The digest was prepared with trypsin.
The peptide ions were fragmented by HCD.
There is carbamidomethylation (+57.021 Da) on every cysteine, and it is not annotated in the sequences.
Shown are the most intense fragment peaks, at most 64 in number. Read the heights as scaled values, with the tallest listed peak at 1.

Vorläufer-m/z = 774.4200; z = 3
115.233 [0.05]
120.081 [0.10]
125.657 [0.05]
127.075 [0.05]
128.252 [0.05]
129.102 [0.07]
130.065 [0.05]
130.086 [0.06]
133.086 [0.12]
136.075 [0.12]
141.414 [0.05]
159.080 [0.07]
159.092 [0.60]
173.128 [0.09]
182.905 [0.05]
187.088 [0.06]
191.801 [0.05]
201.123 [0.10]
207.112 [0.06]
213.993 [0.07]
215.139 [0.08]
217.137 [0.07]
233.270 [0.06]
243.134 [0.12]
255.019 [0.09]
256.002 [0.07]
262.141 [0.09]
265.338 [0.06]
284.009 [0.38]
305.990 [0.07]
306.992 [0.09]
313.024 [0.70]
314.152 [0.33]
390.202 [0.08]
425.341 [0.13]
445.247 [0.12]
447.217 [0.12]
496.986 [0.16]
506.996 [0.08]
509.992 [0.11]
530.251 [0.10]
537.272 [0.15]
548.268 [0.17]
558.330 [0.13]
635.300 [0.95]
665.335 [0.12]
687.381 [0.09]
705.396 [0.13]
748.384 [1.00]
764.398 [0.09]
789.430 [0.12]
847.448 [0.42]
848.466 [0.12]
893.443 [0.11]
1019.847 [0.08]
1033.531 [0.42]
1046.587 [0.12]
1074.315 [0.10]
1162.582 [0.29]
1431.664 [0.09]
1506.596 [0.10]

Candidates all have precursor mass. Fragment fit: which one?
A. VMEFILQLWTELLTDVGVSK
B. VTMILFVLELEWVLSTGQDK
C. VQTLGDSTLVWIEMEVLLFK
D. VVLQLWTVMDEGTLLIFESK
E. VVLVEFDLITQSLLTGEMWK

B fits best.

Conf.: 99%
Peak labels: 262.141 = y2; 390.202 = y3; 447.217 = y4; 548.268 = y5; 635.300 = y6; 748.384 = y7; 847.448 = y8; 1033.531 = y9; 1162.582 = y10; 201.123 = b2; 445.247 = b4; 558.330 = b5; 705.396 = b6; 1046.587 = b9; 129.102 = y1-H2O; 130.086 = y1-NH3; 187.088 = y3-NH3²⁺; 530.251 = y5-H2O; 314.152 = b3-H2O; 687.381 = b6-H2O; 173.128 = a2; 215.139 = LE-CO internal; 243.134 = LE internal; 120.081 = immonium F; 159.092 = immonium W